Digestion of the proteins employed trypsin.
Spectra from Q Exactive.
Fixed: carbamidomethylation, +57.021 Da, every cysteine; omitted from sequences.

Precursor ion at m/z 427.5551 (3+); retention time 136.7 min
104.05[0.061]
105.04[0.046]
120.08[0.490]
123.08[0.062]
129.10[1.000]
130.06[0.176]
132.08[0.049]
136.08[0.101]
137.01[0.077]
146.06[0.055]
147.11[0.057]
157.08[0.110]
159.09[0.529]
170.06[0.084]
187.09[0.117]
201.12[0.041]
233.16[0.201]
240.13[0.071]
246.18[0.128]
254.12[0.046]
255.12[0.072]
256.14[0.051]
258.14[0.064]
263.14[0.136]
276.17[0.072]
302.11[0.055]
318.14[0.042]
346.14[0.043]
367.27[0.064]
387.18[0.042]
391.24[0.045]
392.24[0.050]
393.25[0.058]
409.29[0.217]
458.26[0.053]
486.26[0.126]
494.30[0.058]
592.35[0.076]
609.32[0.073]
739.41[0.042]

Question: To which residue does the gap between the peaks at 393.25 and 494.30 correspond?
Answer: Between the peaks lies a gap of 101.05, matching threonine (T), for which the residue mass is 101.05.

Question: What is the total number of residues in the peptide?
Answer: Length: 10 residues.

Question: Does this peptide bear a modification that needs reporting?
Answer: No modifications to list.

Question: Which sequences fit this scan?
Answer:
* KEEVWDTFKV (0.99)

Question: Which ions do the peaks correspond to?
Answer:
| m/z | ion |
|---|---|
| 246.18 | y2+ |
| 393.25 | y3+ |
| 494.30 | y4+ |
| 609.32 | y5+ |
| 258.14 | b2+ |
| 387.18 | b3+ |
| 486.26 | b4+ |
| 240.13 | b2-H2O+ |
| 458.26 | a4+ |
| 120.08 | Imm-F |
| 159.09 | Imm-W |

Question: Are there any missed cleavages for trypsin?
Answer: 2 in total, after K1 and K9.

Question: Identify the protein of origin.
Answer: G protein-coupled receptor 158 (GPR158, F7H1N3, Macaca mulatta), residues 1205 to 1214 (not unique: other genes encoding it, 1).